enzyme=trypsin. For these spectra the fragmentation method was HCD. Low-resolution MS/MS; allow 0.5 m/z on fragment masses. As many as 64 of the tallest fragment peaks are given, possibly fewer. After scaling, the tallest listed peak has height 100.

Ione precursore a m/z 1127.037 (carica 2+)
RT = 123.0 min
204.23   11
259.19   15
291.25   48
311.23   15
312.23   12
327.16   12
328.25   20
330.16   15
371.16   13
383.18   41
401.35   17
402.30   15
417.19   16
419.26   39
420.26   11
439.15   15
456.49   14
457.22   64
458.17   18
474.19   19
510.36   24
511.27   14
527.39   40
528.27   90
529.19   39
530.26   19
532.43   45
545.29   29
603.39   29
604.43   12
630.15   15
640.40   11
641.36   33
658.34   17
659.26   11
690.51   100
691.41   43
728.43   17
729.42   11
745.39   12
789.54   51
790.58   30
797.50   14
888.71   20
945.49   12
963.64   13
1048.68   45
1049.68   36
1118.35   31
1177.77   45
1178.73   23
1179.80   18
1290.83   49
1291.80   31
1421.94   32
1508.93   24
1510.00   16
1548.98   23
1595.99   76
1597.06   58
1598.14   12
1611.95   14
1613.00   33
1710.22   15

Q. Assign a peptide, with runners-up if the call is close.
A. QSEEAISSMLEC(+57.02)VVSALQSGK [99%]

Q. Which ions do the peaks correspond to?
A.
  204.23 y2
  291.25 y3
  327.16 b3-H2O
  328.25 b3-NH3
  401.35 y4-H2O
  419.26 y4
  420.26 y4 isotope
  457.22 b4-NH3
  458.17 b4-NH3 isotope
  474.19 b4
  527.39 b5-H2O
  528.27 b5-NH3
  529.19 b5-NH3 isotope
  532.43 y5
  545.29 b5
  603.39 y6
  604.43 y6 isotope
  640.40 b6-H2O
  641.36 b6-NH3
  658.34 b6
  690.51 y7
  691.41 y7 isotope
  728.43 b7-NH3
  745.39 b7
  789.54 y8
  790.58 y8 isotope
  888.71 y9
  945.49 b9-H2O
  963.64 b9
  1048.68 y10
  1049.68 y10 isotope
  1118.35 precursor-H2O²⁺
  1177.77 y11
  1178.73 y11 isotope
  1290.83 y12
  1291.80 y12 isotope
  1421.94 y13
  1508.93 y14
  1510.00 y14 isotope
  1595.99 y15
  1597.06 y15 isotope

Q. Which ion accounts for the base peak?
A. At m/z 690.51 the ion is y7, which denotes the last 7 residues (SALQSGK), charge 1+.